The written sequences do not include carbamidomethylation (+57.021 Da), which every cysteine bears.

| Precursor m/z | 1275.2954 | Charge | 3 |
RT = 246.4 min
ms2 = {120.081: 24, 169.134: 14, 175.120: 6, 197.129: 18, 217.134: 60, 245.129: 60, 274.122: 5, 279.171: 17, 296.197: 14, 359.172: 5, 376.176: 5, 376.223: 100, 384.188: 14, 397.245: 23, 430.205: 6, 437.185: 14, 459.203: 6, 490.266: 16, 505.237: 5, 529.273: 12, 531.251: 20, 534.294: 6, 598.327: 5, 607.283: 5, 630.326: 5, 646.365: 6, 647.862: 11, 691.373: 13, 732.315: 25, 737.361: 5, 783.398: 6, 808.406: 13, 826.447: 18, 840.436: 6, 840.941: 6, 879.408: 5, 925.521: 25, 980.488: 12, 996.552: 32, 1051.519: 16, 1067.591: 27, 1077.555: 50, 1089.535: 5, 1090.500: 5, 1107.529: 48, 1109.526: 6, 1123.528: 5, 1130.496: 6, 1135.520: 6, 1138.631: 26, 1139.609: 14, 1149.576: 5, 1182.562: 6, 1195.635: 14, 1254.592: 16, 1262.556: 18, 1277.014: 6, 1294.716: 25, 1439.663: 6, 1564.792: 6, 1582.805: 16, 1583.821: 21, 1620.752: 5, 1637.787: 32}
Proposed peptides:
1) PVVTPFGQVAAAGVSSNPFMTGAPTGQFPTGSSSTNPFL	probable
Mass error: +2.1 ppm
Share of listed intensity explained: 63%
Bond coverage: 15 of 38
Protein: Arf-GAP domain and FG repeat-containing protein 1 (AGFG1, P52594)
Position in protein: 524-562
Taxon: Homo sapiens
Order not fixed by the main ion series: P1-V2, P5-Q8, G13-V14, S15-A23, P24-Q27, P29-T35, F38-L39
Marked peaks:
imm. F: 120.081
a2: 169.134
b2: 197.129
PF-28 internal: 217.134
PF internal: 245.129
y2: 279.171
b3: 296.197
NPF internal: 359.172
y3: 376.223
PTGQ internal: 384.188
b4: 397.245
FMTG internal: 437.185
y4: 490.266
PFGQV internal: 529.273
b8: 826.447
b9: 925.521
b10: 996.552
b11: 1067.591
y11-17: 1090.500
y11: 1107.529
b12: 1138.631
y12: 1254.592
b14: 1294.716
y16-17: 1620.752
y16: 1637.787

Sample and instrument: The biological material was derived from Homo sapiens. Sample conditions: material: cell line; strain: IOSE7675. Fragmentation was carried out by HCD.